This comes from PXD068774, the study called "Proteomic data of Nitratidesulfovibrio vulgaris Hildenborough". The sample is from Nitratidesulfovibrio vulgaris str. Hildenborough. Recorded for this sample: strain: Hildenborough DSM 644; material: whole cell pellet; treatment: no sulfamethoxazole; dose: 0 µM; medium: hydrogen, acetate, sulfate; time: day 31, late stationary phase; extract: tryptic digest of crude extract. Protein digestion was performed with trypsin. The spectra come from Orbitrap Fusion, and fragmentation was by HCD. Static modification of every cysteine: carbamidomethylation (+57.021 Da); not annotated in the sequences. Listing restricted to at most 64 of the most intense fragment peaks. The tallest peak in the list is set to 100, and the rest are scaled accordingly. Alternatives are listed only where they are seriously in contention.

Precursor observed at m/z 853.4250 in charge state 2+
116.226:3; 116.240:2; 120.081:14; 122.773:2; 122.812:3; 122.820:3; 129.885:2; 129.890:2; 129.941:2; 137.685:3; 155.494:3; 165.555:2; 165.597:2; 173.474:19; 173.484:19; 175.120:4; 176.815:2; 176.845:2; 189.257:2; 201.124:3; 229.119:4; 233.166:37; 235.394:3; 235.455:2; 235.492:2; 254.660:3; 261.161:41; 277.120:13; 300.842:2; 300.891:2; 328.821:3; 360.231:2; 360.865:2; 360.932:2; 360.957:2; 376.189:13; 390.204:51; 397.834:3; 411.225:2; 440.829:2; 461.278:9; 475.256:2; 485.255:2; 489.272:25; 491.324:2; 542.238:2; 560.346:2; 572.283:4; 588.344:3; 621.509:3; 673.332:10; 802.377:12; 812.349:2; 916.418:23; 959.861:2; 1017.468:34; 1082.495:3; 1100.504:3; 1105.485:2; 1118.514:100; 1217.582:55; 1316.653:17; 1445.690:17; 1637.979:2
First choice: LFEVVTTNETSFYR
Reliability: confident, 99%
Mods: none | Formula: C78H116N18O25 | Calculated monoisotopic mass: 1704.8359 Da | Mass error: -0.3 ppm | Bond coverage: 11 of 13 | Source protein: protein-glutamate O-methyltransferase (cheR-2, Q72AC1) | Species: Nitratidesulfovibrio vulgaris | Residues whose order the peaks leave open: L1-F2, F12-Y13
Fragment matches: F immonium (120.081), y1 (175.120), internal VT (201.124), internal EV (229.119), a2 (233.166), b2 (261.161), internal FE (277.120), internal FEV (376.189), b3 (390.204), a4 (461.278), internal FEVV (475.256), y3 (485.255), b4 (489.272), a5 (560.346), y4 (572.283), b5 (588.344), y5 (673.332), y6 (802.377), y7 (916.418), y8 (1017.468), y9-H2O (1100.504), y9 (1118.514), y10 (1217.582), y11 (1316.653), y12 (1445.690)